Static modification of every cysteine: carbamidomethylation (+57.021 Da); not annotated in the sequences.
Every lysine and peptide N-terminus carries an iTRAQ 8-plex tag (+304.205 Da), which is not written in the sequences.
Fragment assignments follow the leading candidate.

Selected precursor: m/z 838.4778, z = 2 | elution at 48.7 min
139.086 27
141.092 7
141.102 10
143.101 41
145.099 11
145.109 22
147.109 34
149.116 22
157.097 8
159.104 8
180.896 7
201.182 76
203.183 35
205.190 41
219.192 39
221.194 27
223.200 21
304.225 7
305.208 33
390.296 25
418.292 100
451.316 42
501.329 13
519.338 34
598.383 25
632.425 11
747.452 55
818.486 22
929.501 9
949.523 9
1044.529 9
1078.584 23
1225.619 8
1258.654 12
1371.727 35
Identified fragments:
m/z 305.21: cleaved tag
m/z 390.30: a1+
m/z 418.29: b1+
m/z 451.32: y1+
m/z 501.33: b2-H2O+
m/z 519.34: b2+
m/z 598.38: y2+
m/z 632.43: b3+
m/z 747.45: b4+
m/z 818.49: b5+
m/z 929.50: y5+
m/z 949.52: b6+
m/z 1044.53: y6+
m/z 1258.65: y8+
Hits:
  LTIDAMEFK - 99%
Modified residues: only the fixed ones
Theoretical neutral mass: 1674.9476 Da
Mass error: -3.9 ppm
Explained intensity: 44%
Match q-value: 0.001
Protein's organism: Ctenopharyngodon idella
Observed mass: 1674.941 Da

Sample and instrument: The protein sample was treated with trypsin for digestion. MS instrument: Q Exactive.